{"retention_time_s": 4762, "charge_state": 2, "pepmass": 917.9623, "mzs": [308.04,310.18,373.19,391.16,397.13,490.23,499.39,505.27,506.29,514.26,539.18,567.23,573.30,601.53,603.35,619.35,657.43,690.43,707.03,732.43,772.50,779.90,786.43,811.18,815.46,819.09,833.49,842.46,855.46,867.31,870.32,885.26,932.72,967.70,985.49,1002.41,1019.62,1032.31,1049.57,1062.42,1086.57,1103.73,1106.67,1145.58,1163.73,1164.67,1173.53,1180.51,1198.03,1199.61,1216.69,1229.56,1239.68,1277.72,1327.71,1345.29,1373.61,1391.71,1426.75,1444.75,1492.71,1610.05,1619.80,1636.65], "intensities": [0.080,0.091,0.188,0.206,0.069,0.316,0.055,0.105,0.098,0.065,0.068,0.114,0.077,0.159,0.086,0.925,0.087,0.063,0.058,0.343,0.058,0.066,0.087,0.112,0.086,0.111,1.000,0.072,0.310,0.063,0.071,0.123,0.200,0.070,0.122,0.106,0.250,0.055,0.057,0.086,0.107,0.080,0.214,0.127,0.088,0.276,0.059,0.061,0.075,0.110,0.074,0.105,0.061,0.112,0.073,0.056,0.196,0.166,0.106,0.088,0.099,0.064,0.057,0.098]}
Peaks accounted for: y7 at 833.49 | y5 at 619.35 | y6 at 732.43 | y4 at 490.23 | y9 at 1019.62 | y10 at 1106.67 | y3 at 391.16 | y8 at 932.72 | y13-H2O at 1373.61 | y3-H2O at 373.19 | y13 at 1391.71 | y11-H2O at 1145.58 | b11-NH3 at 985.49 | y12 at 1277.72 | y16(2+) at 819.09 | b13-NH3 at 1199.61 | b12-NH3 at 1086.57 | b15-H2O at 1426.75 | y14 at 1492.71 | b15 at 1444.75 | y11 at 1163.73 | y7-H2O at 815.46 | b12 at 1103.73 | y11-H2O(2+) at 573.30 | b13 at 1216.69 | b14-H2O at 1327.71 | y16-NH3 at 1619.80
Rank 1: VVSGTNNGSSVTIEVEDK (0.99)
Modified residues: none
Formula: C75H127N21O32
Calculated mass: 1833.8956 Da
Precursor error: +7.9 ppm
Backbone bonds with an ion: 13 of 17
From protein: Dihydrolipoyl dehydrogenase (CGC20_35035, A0A3Q8ITM5)
Protein positions: 248-265
Organism: Leishmania donovani
Neutral mass: 1833.910 Da

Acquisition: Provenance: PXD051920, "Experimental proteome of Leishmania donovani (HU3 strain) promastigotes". Organism: Leishmania donovani. Sample conditions: strain: HU3; material: promastigote cells; time: mid-logarithmic growth phase; medium: RPMI with 10% fetal bovine serum and hemin. Digested with trypsin. Spectrometer: LTQ Orbitrap Velos. Expect fragment mass errors of up to 0.5 m/z.